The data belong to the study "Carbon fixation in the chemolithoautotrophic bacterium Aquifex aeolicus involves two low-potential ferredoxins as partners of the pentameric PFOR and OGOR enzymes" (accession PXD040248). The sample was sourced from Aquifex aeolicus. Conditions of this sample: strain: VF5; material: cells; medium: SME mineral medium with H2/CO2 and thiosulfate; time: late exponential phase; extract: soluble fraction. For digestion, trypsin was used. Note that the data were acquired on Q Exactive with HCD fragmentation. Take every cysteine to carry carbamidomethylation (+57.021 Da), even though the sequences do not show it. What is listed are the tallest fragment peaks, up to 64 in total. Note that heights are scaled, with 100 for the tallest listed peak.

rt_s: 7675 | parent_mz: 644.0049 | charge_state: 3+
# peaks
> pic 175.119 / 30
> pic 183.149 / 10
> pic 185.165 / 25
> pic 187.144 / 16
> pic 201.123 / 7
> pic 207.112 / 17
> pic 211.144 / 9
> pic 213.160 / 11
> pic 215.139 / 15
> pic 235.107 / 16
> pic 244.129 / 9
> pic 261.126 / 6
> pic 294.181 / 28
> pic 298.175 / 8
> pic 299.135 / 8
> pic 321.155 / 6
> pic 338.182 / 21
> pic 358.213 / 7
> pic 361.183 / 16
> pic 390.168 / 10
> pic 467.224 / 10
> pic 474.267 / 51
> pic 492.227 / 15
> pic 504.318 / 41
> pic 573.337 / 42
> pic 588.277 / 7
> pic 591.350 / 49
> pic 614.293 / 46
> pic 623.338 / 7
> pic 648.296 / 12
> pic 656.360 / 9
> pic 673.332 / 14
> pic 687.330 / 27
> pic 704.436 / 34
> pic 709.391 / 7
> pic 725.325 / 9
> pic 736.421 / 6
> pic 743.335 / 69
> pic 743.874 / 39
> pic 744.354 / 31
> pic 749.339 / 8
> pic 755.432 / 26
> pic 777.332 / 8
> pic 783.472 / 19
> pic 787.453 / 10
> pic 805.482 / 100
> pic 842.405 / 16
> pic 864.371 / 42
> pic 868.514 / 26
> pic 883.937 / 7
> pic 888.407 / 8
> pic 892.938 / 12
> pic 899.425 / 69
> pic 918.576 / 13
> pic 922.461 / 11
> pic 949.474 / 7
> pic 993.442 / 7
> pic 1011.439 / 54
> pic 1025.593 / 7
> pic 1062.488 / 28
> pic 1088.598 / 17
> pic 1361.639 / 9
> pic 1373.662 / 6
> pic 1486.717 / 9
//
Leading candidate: VLDKIGEIYGVEFEYR
Match probability: 99%
Mods: none
Formula: C90H136N20O27
Explained intensity: 32%
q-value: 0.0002
Order not fixed by the main ion series: V1-L2, D3-I5, G6-E7
Fragment ions:
  743.335 y5
  899.425 y7
  614.293 y4
  175.119 y1
  1062.488 y8
  868.514 b8
  755.432 b7
  185.165 a2
  338.182 y2
  1088.598 b10
  842.405 y6
  213.160 b2
  467.224 y3
  725.325 y5-H2O
  1361.639 y11
  299.135 y4-NH3++
  321.155 y2-NH3